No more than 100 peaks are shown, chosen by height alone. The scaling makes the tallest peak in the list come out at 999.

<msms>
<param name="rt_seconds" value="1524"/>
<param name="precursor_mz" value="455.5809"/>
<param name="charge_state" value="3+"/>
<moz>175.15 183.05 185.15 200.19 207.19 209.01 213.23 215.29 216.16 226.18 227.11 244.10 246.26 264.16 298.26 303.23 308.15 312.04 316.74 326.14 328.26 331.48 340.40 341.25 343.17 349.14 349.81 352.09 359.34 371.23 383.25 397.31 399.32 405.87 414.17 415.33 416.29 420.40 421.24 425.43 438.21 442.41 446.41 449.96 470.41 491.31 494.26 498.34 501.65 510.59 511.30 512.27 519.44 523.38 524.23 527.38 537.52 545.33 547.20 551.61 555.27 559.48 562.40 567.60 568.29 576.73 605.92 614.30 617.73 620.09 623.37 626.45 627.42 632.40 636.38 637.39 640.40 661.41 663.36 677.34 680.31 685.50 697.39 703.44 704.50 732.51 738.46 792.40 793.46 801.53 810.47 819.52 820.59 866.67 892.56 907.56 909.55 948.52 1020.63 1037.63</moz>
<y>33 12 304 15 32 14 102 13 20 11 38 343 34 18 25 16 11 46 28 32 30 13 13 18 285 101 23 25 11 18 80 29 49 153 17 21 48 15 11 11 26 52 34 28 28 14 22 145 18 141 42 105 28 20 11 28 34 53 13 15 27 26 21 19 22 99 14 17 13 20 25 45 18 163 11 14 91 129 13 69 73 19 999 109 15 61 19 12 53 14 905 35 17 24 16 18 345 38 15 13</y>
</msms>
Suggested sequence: LVDQVIGQEHAR (very high)
Mods: none
Precursor mass error: +0.0 ppm
Explained intensity: 58%
Bond coverage: 11 of 11
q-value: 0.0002
Precursor neutral mass: 1363.721 Da
Residues whose order the peaks leave open: none
Ions assigned:
175.15	y1
185.15	a2
213.23	b2
246.26	y2
328.26	b3
349.14	y6^2
383.25	y3
405.87	y7^2
494.26	y4-H2O
510.59	y9-H2O^2
512.27	y4
519.44	y9^2
527.38	a5
555.27	b5
576.73	y10^2
623.37	y5-NH3
626.45	y11^2
640.40	y5
680.31	y6-NH3
697.39	y6
793.46	y7-NH3
810.47	y7
909.55	y8

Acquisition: Sample conditions: run type: fraction series; organism: Candidatus Nanohaloarchaeum antarcticus with Halorubrum lacusprofundi (enrichment co-culture); material: cells (whole cell protein extract); extract: SDS-PAGE gel slice, in-gel trypsin digest; fraction: gel slice 95-175 kDa. The digestion used trypsin. Recorded on Orbitrap Fusion Lumos. Expect fragment mass errors of up to 0.5 m/z.